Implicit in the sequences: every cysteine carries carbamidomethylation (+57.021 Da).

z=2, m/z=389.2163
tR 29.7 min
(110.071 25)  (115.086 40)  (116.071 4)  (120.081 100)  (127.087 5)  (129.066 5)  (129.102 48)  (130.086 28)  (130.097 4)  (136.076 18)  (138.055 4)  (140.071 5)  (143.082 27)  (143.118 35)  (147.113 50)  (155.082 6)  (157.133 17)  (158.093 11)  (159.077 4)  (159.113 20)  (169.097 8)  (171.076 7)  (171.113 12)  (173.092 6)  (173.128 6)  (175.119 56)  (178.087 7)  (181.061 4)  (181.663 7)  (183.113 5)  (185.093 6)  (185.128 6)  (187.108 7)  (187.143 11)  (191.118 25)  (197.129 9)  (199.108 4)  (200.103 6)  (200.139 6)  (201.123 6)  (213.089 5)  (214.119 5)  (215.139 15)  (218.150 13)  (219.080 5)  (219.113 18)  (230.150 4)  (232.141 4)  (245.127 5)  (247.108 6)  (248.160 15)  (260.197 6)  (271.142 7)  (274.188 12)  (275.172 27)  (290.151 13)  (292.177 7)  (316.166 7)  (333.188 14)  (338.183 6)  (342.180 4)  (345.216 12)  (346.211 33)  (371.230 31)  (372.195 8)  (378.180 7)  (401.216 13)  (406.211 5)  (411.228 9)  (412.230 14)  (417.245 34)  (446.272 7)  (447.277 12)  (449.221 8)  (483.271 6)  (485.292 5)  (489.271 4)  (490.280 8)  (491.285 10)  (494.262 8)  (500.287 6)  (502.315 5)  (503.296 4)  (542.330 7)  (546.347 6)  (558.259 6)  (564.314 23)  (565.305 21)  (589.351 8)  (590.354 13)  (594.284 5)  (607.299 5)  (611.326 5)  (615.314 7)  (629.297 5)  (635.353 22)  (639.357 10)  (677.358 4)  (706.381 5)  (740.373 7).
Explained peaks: {"115.09": "a2", "120.08": "immonium F", "129.10": "y1-H2O", "130.09": "y1-NH3", "143.08": "b2", "147.11": "y1", "200.10": "int(AAG)", "200.14": "y2-H2O", "201.12": "y2-NH3", "214.12": "b3", "218.15": "y2", "271.14": "int(AAGA)", "275.17": "y3", "290.15": "int(AAF)", "346.21": "y4", "417.25": "y5", "564.31": "y6", "635.35": "y7"}
Match: AAAFAAGAK
Confidence: 99%
Elemental formula: C35H56N10O10 | Precursor mass error: -0.1 ppm | Cleavages seen: 7 of 8 | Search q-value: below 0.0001 | Source protein: Uncharacterized protein Rv1363c (Rv1363c, P9WLZ9) | Protein positions: 140-148 | Neutral mass: 776.418 Da | Residues whose order the peaks leave open: none

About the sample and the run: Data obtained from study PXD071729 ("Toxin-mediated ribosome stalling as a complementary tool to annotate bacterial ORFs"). The biological material was derived from Mycobacterium tuberculosis H37Rv. Cleavage enzyme: trypsin. Run on Orbitrap Eclipse.